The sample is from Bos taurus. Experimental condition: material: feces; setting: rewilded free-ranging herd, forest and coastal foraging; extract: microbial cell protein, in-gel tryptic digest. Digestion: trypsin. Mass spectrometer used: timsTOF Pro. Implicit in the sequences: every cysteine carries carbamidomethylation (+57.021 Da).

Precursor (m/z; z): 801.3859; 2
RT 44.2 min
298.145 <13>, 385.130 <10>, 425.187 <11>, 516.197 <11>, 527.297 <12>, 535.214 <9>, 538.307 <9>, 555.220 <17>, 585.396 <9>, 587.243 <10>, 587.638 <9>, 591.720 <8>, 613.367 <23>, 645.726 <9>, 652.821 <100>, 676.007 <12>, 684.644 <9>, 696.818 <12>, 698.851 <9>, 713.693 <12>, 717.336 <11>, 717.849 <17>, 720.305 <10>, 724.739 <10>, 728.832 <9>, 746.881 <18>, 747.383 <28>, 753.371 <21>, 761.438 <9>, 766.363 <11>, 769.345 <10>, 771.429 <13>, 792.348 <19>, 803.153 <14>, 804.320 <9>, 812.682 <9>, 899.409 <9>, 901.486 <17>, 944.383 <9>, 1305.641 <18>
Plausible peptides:
1) PAEPCFEGTPELVR (80%)
Fragment annotation: 613.367 -> y5 | 771.429 -> y7 +GT | 652.821 -> y11^2+ | 717.336 -> y12^2+ +E | 298.145 -> b3 +PAE | 555.220 -> b5 +PC